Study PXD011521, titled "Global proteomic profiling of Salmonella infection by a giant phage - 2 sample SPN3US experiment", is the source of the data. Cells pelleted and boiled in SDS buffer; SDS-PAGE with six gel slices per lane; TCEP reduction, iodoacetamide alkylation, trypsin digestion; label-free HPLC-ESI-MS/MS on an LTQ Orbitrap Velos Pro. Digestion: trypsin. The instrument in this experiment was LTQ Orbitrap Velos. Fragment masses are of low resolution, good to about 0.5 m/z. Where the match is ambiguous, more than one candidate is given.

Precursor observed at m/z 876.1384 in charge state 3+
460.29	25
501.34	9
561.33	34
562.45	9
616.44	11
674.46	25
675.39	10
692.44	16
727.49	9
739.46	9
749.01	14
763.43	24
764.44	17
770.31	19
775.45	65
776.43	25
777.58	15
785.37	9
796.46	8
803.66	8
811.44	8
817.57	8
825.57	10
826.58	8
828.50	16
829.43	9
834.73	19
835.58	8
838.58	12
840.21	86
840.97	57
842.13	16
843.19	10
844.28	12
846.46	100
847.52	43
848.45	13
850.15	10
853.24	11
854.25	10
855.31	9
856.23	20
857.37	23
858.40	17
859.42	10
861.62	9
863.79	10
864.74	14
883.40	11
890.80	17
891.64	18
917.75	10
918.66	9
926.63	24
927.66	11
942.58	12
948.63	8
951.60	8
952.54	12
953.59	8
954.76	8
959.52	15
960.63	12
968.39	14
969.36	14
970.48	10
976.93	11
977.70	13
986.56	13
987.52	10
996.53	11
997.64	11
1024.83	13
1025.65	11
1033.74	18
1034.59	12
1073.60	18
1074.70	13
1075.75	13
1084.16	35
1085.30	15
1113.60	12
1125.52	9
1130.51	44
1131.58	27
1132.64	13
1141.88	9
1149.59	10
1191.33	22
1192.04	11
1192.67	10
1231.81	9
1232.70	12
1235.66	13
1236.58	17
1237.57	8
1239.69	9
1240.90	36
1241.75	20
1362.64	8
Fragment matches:
y4	460.29
y5	561.33
y6	674.46
y7	775.45
y8	846.46
y9	959.52
y10	1073.60
y11	1130.51
y18++	986.56
b7	770.31
b8	883.40
b9	996.53
b10	1125.52
b12++	692.44
b13++	749.01
b17++	926.63
b19++	1033.74
b20++	1084.16
b21++	1141.88
b22++	1191.33
b23++	1240.90
y8-H2O	828.50
y9-NH3	942.58
y11-NH3	1113.60
y5 M+1	562.45
y6 M+1	675.39
y7 M+1	776.43
y8 M+1	847.52
y10 M+1	1074.70
y11 M+1	1131.58
Assignment: LKANEVDLLEEELGNLATLTDVVK, probability 0.99
Precursor mass error: -6.8 ppm
Cleavages seen: 17 of 23
Precursor neutral mass: 2625.393 Da
Residues whose order the peaks leave open: L1-V6